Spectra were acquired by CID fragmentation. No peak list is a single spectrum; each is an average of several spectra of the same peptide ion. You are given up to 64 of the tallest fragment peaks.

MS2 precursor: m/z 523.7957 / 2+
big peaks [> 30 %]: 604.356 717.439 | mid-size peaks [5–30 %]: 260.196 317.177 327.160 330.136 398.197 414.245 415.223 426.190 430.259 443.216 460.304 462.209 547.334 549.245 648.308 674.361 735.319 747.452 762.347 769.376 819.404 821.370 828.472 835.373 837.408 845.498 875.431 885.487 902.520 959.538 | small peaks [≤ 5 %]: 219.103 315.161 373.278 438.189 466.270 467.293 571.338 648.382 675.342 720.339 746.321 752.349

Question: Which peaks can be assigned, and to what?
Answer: 260.196 (y2 +IK) | 373.278 (y3 +L) | 460.304 (y4 +S) | 547.334 (y5 +S) | 604.356 (y6 +G) | 717.439 (y7 +L) | 845.498 (y8 +Q) | 902.520 (y9 +G) | 959.538 (y10 +G) | 330.136 (b4) | 443.216 (b5 +L) | 828.472 (y8-NH3) | 414.245 (y8-H2O^2+) | 885.487 (y9-NH3) | 426.190 (b5-NH3) | 769.376 (b9-H2O) | 415.223 (a5)

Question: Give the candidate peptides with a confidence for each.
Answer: {"SGGQLGSSLIK": 0.99}

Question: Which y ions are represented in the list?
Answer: y2, y3, y4, y5, y6, y7, y8, y9 and y10.